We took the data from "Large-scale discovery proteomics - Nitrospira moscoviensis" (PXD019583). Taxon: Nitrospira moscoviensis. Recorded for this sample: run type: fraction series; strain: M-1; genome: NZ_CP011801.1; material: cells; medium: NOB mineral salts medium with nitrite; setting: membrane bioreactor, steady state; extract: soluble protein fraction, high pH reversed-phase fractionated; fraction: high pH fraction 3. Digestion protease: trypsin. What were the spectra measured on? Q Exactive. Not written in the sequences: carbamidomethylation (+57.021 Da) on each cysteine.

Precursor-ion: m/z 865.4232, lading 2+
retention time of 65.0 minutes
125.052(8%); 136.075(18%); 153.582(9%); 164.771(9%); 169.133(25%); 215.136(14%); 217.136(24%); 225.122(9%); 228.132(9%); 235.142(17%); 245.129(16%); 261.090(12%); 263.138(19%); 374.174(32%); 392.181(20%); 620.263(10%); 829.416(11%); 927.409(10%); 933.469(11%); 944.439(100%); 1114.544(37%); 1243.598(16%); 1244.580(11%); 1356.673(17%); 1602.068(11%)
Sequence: IMELEGLPVQENSRD (very likely)
Modified residues: none
Molecular formula: C72H120N20O27S
Explained intensity: 60%
Bonds covered: 6 of 14
Protein match: Putative DNA mismatch repair protein, MutS family (NITMOv2_1078, A0A0K2G9H6)
Residues: 598-612
Organism: Nitrospira moscoviensis
Stretches of unproven order: I1-M2, G6-L7, P8-Q10, E11-D15
Peak labels:
y5: 620.263
y8 +PVQ: 944.439
y10 +GL: 1114.544
y11 +E: 1243.598
y12 +L: 1356.673
b2 +IM: 245.129
b3 +E: 374.174
y8-NH3: 927.409
a2: 217.136
VQ internal: 228.132
ME internal: 261.090